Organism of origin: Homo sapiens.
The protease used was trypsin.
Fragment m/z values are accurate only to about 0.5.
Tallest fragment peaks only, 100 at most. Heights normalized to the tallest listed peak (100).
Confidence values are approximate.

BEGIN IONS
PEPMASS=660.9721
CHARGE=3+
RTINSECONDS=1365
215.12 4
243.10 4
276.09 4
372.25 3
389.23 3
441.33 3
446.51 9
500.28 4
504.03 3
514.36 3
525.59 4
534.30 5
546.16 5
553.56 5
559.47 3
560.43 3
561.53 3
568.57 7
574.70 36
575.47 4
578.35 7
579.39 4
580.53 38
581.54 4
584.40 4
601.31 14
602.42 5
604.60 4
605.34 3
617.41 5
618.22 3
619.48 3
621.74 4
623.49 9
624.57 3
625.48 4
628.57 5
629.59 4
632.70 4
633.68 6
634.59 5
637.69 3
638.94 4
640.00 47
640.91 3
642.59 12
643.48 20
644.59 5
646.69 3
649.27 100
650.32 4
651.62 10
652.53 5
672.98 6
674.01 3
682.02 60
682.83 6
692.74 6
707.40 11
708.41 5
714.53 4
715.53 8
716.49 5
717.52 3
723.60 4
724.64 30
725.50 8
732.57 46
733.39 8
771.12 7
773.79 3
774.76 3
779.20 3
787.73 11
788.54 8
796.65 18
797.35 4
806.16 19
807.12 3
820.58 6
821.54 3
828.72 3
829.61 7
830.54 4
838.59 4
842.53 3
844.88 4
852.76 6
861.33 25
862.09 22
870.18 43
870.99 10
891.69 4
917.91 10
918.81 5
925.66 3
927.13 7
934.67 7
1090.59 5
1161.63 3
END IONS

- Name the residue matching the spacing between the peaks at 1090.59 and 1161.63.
  Gap: 71.04 | Match: alanine (A) | Residue mass: 71.04

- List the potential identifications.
    LEQM(+31.99)PSKEDAIEHFM(+15.99)K [90%]

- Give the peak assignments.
  441.33 -> y3 | 578.35 -> y4 | 707.40 -> y5 | 446.51 -> y7²⁺ | 724.64 -> y12²⁺ | 806.16 -> y13²⁺ | 870.18 -> y14²⁺ | 580.53 -> y14³⁺ | 243.10 -> b2 | 534.30 -> b4 | 1090.59 -> b9 | 1161.63 -> b10 | 917.91 -> b15²⁺ | 715.53 -> y12-H2O²⁺ | 215.12 -> a2 | 623.49 -> y15³⁺ or y10-H2O²⁺ | 861.33 -> y14-H2O²⁺ or y14-NH3²⁺ | 708.41 -> y5+i

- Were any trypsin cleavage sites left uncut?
  missed=1; after K7.

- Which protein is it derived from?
  Poly [ADP-ribose] polymerase 1 (PARP1, P09874), residues 601 to 616.

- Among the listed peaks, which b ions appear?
  b2, b4, b9, b10 and b15.

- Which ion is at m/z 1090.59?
  m/z 1090.59 = b9; the first 9 residues (LEQMPSKED), charge 1+.